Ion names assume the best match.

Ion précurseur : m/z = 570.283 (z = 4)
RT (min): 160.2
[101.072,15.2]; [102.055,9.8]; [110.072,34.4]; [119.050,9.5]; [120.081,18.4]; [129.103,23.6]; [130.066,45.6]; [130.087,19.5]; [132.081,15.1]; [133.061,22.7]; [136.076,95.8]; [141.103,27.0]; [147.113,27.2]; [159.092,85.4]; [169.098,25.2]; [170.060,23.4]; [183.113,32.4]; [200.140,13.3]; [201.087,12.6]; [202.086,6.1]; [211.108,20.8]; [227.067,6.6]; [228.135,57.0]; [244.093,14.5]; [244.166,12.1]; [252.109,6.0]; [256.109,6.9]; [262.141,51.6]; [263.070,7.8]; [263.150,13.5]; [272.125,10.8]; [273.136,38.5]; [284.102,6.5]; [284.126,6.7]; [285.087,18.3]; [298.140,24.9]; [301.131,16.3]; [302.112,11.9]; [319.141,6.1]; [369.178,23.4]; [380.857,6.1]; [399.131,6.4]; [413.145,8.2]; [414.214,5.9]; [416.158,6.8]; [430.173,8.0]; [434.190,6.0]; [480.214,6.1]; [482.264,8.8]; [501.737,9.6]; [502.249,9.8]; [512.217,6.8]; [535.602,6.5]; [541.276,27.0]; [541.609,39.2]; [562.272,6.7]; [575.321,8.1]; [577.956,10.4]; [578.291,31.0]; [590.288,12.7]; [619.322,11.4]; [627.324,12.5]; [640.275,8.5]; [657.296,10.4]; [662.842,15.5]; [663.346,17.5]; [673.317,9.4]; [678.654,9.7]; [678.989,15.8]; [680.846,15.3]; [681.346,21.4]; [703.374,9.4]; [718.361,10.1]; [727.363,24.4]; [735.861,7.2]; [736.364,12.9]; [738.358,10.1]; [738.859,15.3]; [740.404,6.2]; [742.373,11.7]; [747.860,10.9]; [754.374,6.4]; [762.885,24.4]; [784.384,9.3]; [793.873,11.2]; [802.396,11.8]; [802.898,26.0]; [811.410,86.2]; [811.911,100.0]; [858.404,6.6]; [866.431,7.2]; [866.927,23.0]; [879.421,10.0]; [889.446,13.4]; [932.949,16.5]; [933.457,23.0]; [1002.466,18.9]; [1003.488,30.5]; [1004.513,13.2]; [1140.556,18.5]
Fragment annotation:
147.113 y1
262.141 y2
434.190 y4
590.288 y5
703.374 y6
889.446 y7
1003.488 y8
502.249 y8^2
1140.556 y9
380.857 y9^3
627.324 y10^2
662.842 y11^2
727.363 y12^2
762.885 y13^2
811.410 y14^2
541.276 y14^3
932.949 y16^2
228.135 b2
414.214 b3
657.296 b5
129.103 y1-18
130.087 y1-17
562.272 y9-17^2
718.361 y12-18^2
754.374 y13-17^2
802.396 y14-18^2
802.898 y14-17^2
866.431 y15-18^2
866.927 y15-17^2
211.108 b2-17
512.217 b4-17
640.275 b5-17
200.140 a2
272.125 int. AEA
298.140 int. PAE
369.178 int. PAEA
416.158 int. NWD
430.173 int. WDQ
482.264 int. PAEAI
619.322 int. PAEAIH
101.072 imm. Q
102.055 imm. E
110.072 imm. H
159.092 imm. W
541.609 y14^3 isotope
663.346 y11^2 isotope
811.911 y14^2 isotope
933.457 y16^2 isotope
Proposed peptide: INWDQPAEAIHNWIRGN[Deamidated]DK [99%]
Modified residues: deamidation on N17 | Chemical formula: C101H148N30O31 | Intensity explained: 57% | Bonds covered: 15 of 18 | Source protein: Cytosolic 10-formyltetrahydrofolate dehydrogenase (ALDH1L1, O75891) | Position in protein: 211-229 | Neutral mass: 2277.103 Da | Residues the ladder does not order: I1-N2, D4-Q5, G16-N17

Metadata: The biological source of the sample is Homo sapiens. Recorded for this sample: method: Q Exactive, LC-MS/MS. Protease: trypsin. Precursor fragmentation: HCD.